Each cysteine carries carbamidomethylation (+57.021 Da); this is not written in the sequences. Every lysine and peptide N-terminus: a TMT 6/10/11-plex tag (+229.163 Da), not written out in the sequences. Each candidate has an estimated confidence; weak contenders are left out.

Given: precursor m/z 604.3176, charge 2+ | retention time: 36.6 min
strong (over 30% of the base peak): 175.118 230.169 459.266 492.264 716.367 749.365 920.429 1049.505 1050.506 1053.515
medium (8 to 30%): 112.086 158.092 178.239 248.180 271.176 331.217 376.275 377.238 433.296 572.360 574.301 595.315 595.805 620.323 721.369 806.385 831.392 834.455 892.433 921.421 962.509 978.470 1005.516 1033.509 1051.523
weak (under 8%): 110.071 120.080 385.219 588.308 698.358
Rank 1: FDQEGNLR (0.99)
Chemical formula: C49[13C]4H83N14[15N]O17
Intensity explained: 61%
Cleavages seen: 7 of 7
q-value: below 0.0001
From protein: Phosphoenolpyruvate carboxykinase, cytosolic [GTP] (PCK1, A0ABI7WKA3)
Residues: 317-324
Order taken from the database: none
Peak identities:
| m/z | ion |
|---|---|
| 175.118 | y(1) |
| 459.266 | y(4) |
| 588.308 | y(5) |
| 716.367 | y(6) |
| 831.392 | y(7) |
| 377.238 | b(1) |
| 492.264 | b(2) |
| 620.323 | b(3) |
| 749.365 | b(4) |
| 806.385 | b(5) |
| 920.429 | b(6) |
| 1033.509 | b(7) |
| 158.092 | y(1)-NH3 |
| 271.176 | y(2)-NH3 |
| 385.219 | y(3)-NH3 |
| 698.358 | y(6)-H2O |
| 721.369 | a(4) |
| 892.433 | a(6) |
| 1005.516 | a(7) |
| 595.315 | p-H2O(2+) |
| 595.805 | p-NH3(2+) |
| 112.086 | Imm-R-NH3 |
| 120.080 | Imm-F |
| 230.169 | cleaved tag |

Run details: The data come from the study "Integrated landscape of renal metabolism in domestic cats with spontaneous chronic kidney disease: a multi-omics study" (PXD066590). Organism(s): Felis catus. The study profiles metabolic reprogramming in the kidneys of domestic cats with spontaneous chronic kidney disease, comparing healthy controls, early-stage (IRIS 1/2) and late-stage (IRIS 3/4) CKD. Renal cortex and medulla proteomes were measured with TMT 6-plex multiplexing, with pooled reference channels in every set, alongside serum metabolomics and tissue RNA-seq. Conditions of this sample: material: kidney cortex. The peptides come from proteins digested with trypsin. Recorded on Orbitrap Fusion Lumos.